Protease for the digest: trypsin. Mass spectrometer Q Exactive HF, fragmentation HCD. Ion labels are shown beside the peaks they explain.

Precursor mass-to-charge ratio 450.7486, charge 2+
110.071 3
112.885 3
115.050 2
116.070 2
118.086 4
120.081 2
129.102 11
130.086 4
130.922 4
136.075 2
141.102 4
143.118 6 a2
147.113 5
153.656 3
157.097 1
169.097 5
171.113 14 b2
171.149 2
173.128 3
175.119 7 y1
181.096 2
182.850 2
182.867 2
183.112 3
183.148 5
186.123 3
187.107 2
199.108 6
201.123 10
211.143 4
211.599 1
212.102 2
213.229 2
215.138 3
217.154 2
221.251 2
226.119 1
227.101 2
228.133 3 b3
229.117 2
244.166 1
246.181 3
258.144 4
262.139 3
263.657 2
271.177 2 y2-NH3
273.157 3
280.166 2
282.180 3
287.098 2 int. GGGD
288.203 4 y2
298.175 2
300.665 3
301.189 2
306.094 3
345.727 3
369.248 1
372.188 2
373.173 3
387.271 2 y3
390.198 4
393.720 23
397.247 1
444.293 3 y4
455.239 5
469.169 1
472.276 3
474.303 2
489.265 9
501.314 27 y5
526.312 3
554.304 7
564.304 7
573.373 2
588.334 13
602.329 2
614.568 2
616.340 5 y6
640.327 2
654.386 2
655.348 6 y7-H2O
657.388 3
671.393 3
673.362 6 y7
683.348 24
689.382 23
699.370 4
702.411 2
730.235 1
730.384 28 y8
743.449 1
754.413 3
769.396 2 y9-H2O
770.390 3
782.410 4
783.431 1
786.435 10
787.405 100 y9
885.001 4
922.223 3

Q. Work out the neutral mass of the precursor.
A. The m/z less the proton mass (1.00728), all multiplied by 2, is 899.483 Da.

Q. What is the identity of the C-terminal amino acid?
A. R = arginine.

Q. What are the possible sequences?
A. IGGGDGGVLR
Match confidence: 0.99

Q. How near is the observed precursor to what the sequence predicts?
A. By calculation the m/z is 450.7485, which means an error of +0.2 ppm.

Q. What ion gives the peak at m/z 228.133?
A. The ion b3 gives the peak at m/z 228.133; it corresponds to the first 3 residues (IGG), charge 1+.

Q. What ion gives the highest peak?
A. For m/z 787.405, the assignment is y9: the last 9 residues (GGGDGGVLR), charge 1+.